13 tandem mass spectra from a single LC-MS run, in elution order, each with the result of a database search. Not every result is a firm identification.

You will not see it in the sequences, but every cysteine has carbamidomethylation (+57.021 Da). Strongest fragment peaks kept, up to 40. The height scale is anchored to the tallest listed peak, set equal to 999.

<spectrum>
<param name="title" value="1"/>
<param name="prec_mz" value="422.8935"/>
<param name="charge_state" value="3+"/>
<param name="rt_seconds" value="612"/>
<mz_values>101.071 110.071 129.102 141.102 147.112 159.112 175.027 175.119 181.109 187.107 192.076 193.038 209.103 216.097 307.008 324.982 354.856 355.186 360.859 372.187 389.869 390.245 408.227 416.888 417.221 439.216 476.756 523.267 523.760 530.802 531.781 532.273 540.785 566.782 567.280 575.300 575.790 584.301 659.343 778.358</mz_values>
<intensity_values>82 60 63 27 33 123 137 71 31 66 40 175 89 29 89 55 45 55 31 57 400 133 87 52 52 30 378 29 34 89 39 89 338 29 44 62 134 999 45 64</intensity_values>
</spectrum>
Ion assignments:
175.119  y1
390.245  y3
659.343  y6
408.227  y7++
476.756  y8++
540.785  y9++
360.859  y9+++
584.301  y10++
389.869  y10+++
187.107  b2
439.216  b8++
531.781  y9-H2O++
532.273  y9-NH3++
575.300  y10-H2O++
575.790  y10-NH3++
159.112  a2
416.888  prec-H2O+++
417.221  prec-NH3+++
216.097  internal-SQ
101.071  immonium Q
110.071  immonium H
Suggested sequence: VSQHRGPDKSR
Chance of being right: 99%

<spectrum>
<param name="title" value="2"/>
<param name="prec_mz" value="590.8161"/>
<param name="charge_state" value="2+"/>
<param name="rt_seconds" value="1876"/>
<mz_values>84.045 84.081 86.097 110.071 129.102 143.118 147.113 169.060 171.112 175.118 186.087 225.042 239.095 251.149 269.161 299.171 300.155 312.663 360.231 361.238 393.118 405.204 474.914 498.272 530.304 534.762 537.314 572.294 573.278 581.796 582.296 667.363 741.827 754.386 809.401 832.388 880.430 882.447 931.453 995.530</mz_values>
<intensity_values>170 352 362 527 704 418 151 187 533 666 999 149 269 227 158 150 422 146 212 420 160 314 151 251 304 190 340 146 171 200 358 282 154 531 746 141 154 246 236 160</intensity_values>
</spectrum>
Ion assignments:
175.118  y1
530.304  y5
667.363  y6
754.386  y7
882.447  y8
995.530  y9
498.272  y9++
186.087  b2
299.171  b3
169.060  b2-NH3
582.296  prec-NH3++
84.045  immonium Q-NH3
86.097  immonium L/I
110.071  immonium H
Suggested sequence: GQLQSHGVQAR
Chance of being right: 80%
Also possible: another sequence or form, 20%

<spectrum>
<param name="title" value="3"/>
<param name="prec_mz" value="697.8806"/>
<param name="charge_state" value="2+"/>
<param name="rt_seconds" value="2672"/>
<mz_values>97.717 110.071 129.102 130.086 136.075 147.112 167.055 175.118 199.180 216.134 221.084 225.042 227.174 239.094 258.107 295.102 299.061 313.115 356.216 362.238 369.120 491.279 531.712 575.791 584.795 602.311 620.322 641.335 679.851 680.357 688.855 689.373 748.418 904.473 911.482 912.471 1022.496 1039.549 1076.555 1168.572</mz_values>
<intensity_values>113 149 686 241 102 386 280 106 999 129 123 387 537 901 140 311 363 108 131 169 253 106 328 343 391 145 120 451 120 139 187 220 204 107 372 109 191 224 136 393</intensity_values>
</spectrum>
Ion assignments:
147.112  y1
362.238  y3
491.279  y4
620.322  y5
748.418  y6
911.482  y7
1168.572  y9
584.795  y9++
641.335  y10++
227.174  b2
356.216  b3
904.473  b7
129.102  y1-H2O
130.086  y1-NH3
602.311  y5-H2O
575.791  y9-H2O++
199.180  a2
216.134  internal-SK
258.107  internal-EQ
136.075  immonium Y
Suggested sequence: LLEQYKEESKK
Chance of being right: 99%

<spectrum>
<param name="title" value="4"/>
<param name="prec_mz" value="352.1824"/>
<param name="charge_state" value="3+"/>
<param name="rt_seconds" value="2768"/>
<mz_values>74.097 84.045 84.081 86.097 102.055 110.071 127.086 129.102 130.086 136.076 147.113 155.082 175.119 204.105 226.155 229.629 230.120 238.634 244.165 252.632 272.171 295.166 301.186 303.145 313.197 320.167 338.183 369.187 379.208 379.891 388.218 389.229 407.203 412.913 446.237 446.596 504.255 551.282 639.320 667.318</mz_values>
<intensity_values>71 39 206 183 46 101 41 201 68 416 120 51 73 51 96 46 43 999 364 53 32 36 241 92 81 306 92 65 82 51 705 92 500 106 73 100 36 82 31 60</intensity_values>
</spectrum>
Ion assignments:
147.113  y1
244.165  y2
301.186  y3
388.218  y4
551.282  y5
446.237  y8++
320.167  b2
407.203  b3
204.105  b3++
504.255  b4
252.632  b4++
667.318  b5
129.102  y1-H2O
130.086  y1-NH3
226.155  y2-H2O
303.145  b2-NH3
379.208  a3
639.320  a5
127.086  internal-GP-CO
155.082  internal-GP
84.081  immonium K-NH3
136.076  immonium Y
Suggested sequence: YRSPYSGPK
Chance of being right: 99%

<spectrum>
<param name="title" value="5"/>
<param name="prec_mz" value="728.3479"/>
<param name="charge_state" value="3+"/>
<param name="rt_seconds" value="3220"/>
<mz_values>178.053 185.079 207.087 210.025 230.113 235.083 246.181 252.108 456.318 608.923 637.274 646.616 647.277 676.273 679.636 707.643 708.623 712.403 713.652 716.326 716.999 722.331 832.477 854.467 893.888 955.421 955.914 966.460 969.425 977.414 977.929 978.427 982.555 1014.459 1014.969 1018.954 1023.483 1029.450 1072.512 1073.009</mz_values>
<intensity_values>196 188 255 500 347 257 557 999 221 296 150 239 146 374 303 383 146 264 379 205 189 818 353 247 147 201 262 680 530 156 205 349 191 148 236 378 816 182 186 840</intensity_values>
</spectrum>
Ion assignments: none made
Suggested sequence: unidentified

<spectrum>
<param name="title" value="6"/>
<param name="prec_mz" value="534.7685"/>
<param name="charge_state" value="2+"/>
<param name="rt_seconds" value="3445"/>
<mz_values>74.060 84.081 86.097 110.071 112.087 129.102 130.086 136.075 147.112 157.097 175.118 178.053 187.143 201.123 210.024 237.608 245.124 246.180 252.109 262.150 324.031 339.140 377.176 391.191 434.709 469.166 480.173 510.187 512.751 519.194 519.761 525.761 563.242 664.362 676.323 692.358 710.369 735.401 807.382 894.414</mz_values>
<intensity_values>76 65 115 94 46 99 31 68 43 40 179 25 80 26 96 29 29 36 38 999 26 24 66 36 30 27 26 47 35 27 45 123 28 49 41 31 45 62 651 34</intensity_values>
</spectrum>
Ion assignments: none made
Suggested sequence: no peptide assigned

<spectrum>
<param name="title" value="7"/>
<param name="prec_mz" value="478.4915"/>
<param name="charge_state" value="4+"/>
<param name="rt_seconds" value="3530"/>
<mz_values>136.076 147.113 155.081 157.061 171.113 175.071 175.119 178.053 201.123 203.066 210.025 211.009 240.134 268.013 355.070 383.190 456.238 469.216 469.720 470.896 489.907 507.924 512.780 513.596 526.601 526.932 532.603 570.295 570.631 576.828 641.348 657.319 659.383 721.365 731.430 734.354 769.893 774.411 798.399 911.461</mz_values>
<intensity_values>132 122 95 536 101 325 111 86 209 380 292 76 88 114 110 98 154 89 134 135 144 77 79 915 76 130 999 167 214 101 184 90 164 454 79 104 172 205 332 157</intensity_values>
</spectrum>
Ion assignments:
147.113  y1
659.383  y5
774.411  y6
911.461  y7
456.238  y7++
512.780  y8++
576.828  y9++
641.348  y10++
721.365  y11++
769.893  y12++
513.596  y12+++
798.399  y13++
532.603  y13+++
570.295  y14+++
203.066  b2
175.071  a2
155.081  internal-GP
171.113  internal-LG
383.190  internal-DLGP
570.631  y14+++ isotope
Suggested sequence: SDLGPCEKIHDENLRK
Chance of being right: 99%

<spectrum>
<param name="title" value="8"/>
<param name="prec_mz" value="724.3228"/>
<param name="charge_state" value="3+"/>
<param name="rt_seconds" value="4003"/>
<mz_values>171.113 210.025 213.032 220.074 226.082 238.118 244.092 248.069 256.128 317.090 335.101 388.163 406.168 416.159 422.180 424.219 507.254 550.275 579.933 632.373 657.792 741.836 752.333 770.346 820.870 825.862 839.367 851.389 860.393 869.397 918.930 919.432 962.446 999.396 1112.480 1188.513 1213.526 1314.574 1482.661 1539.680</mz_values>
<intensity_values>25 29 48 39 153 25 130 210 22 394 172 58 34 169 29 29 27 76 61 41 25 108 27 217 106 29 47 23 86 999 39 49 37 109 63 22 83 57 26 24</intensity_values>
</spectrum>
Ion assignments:
422.180  y3
550.275  y4
752.333  y6
839.367  y7
999.396  y8
1112.480  y9
1213.526  y10
1314.574  y11
657.792  y11++
1482.661  y13
741.836  y13++
1539.680  y14
770.346  y14++
820.870  y15++
869.397  y16++
918.930  y17++
962.446  y18++
248.069  b2
335.101  b3
860.393  y16-H2O++
317.090  b3-H2O
416.159  b4-H2O
220.074  a2
238.118  internal-PTG-H2O
256.128  internal-PTG
424.219  internal-PTGPA
919.432  y17++ isotope
Suggested sequence: SCSVPTGPATTICSSDKSCR
Chance of being right: 99%

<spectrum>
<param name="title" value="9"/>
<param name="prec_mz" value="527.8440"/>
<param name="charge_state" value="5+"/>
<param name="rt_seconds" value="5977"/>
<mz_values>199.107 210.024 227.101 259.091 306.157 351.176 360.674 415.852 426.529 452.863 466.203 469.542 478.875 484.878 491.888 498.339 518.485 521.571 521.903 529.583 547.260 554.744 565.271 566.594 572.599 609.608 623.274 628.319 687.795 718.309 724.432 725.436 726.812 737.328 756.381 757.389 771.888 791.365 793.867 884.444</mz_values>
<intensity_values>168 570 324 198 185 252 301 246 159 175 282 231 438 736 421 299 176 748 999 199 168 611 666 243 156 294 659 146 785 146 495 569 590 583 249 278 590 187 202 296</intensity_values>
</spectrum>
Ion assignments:
306.157  y2
360.674  y5++
554.744  y9++
623.274  y10++
415.852  y10+++
687.795  y11++
737.328  y12++
491.888  y12+++
793.867  y13++
529.583  y13+++
572.599  y14+++
351.176  b3
565.271  b5
791.365  b7
547.260  b5-H2O
466.203  internal-NHVD
Suggested sequence: VNHVDPEEEIVEHGAMEEREMR
Chance of being right: 99%

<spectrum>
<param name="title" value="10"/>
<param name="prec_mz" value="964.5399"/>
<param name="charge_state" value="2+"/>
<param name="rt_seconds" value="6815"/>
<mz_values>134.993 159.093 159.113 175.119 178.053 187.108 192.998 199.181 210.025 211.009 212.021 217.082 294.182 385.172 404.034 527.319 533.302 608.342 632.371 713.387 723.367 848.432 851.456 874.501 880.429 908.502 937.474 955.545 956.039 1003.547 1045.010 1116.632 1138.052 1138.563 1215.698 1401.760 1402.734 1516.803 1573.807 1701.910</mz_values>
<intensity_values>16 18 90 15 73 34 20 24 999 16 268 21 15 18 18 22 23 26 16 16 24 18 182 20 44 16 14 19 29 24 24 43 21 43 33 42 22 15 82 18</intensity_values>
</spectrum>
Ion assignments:
175.119  y1
533.302  y4
632.371  y5
874.501  y7
1003.547  y8
1116.632  y9
1215.698  y10
608.342  y10++
1401.760  y12
1516.803  y13
1573.807  y14
1701.910  y15
851.456  y15++
527.319  b5
713.387  b7
908.502  b9-NH3
199.181  a2
955.545  prec-H2O++
956.039  prec-NH3++
Suggested sequence: LIKGDGEVLEEIVTKER
Chance of being right: 99%

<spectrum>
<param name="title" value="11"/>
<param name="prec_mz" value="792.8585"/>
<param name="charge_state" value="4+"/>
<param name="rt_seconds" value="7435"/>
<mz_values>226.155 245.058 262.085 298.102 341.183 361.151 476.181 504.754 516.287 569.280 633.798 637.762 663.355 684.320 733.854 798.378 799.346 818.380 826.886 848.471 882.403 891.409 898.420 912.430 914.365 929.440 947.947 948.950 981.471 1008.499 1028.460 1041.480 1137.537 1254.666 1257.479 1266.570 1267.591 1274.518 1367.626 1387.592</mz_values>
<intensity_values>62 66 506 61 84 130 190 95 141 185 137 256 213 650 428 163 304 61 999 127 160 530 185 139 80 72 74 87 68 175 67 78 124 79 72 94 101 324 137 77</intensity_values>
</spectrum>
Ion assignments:
516.287  y5
663.355  y6
848.471  y8
1008.499  y9
504.754  y9++
1137.537  y10
569.280  y10++
1266.570  y11
633.798  y11++
1367.626  y12
684.320  y12++
733.854  y13++
798.378  y14++
826.886  y15++
891.409  y16++
947.947  y17++
898.420  y24+++
262.085  b2
361.151  b3
476.181  b4
929.440  b8
1274.518  b11
637.762  b11++
1387.592  b12
818.380  y15-NH3++
882.403  y16-H2O++
245.058  b2-NH3
1257.479  b11-NH3
226.155  internal-PK
341.183  internal-DPK
Suggested sequence: NM[Oxidation]VDPKDIDDDLEGEVTEECGKFGAVNR
Chance of being right: 99%

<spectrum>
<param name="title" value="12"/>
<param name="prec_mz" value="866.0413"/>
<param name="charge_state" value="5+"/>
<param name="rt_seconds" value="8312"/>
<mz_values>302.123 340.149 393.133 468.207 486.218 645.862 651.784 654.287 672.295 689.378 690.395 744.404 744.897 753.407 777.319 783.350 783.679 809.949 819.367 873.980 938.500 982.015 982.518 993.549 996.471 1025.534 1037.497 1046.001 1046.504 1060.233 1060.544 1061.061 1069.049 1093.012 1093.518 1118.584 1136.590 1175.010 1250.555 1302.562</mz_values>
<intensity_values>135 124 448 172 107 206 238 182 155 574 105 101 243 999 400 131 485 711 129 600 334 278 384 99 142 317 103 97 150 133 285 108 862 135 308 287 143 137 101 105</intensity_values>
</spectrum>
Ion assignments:
645.862  y10++
689.378  y11++
753.407  y12++
809.949  y13++
873.980  y14++
938.500  y15++
982.015  y16++
1025.534  y17++
1069.049  y18++
1118.584  y19++
486.218  b4
672.295  b5
819.367  b6
996.471  b16++
1046.001  b17++
744.404  y12-H2O++
744.897  y12-NH3++
1060.544  y18-NH3++
340.149  b3-H2O
468.207  b4-H2O
654.287  b5-H2O
1037.497  b17-NH3++
982.518  y16++ isotope
1046.504  b17++ isotope
Suggested sequence: EVEQWFTTQTEELNKQVVSSSEQLQSYQAEIIELRR
Chance of being right: 90%

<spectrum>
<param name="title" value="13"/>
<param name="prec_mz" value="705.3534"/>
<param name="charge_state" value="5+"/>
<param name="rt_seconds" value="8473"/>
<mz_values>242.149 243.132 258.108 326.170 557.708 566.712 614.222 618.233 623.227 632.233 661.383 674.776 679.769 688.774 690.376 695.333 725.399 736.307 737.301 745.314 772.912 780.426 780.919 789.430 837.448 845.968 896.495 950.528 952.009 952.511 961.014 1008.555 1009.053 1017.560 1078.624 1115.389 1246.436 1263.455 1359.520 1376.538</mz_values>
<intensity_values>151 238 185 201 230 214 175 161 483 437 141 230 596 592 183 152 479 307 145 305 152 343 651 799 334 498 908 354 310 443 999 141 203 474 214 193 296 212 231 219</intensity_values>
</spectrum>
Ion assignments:
690.376  y6
837.448  y7
950.528  y8
1078.624  y9
725.399  y12++
789.430  y13++
845.968  y14++
896.495  y15++
961.014  y16++
1017.560  y17++
258.108  b2
566.712  b10++
1263.455  b11
632.233  b11++
1376.538  b12
688.774  b12++
745.314  b13++
780.426  y13-H2O++
780.919  y13-NH3++
952.009  y16-H2O++
1008.555  y17-H2O++
1115.389  b10-NH3
557.708  b10-H2O++
1246.436  b11-NH3
623.227  b11-H2O++
1359.520  b12-NH3
679.769  b12-H2O++
736.307  b13-H2O++
242.149  internal-LQ
243.132  internal-LE
952.511  y16-H2O++ isotope
1009.053  y17-H2O++ isotope
Suggested sequence: QESTTDHMDSMLLLETLQEELKLFNETAKK
Chance of being right: 90%

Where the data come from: The study's record names Homo sapiens and Mus musculus. Proteins were proteolysed with trypsin. Source instrument: Q Exactive.